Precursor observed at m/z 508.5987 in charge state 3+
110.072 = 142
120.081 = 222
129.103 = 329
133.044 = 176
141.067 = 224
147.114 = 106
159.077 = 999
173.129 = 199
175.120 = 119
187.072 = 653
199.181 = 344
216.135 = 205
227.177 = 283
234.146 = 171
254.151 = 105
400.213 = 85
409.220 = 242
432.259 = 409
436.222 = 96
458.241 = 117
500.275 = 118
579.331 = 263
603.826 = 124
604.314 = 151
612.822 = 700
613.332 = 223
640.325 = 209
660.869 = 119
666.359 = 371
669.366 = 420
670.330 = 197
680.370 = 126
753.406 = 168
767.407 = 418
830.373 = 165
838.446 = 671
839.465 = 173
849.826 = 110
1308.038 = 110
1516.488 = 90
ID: DALGNSKATSFGSLR - firm
Formula: C64H106N20O23; Theoretical neutral mass: 1522.7740 Da; Error: +0.2 ppm; Intensity explained: 56%; Backbone bonds with an ion: 8 of 14; Protein's organism: Homo sapiens; Residues the ladder does not order: D1-A2, G4-K7, G12-L14
Ions assigned: y1 175.12, y4 432.26, y5 579.33, y6 666.36, y7 767.41, y8 838.45, y12(2+) 612.82, y13(2+) 669.37, b2 187.07, y12-H2O(2+) 603.83, y12-NH3(2+) 604.31, a2 159.08, internal-SK 216.14, F immonium 120.08

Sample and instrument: The specimen is from Homo sapiens. Protease used: trypsin. Precursors were fragmented using HCD.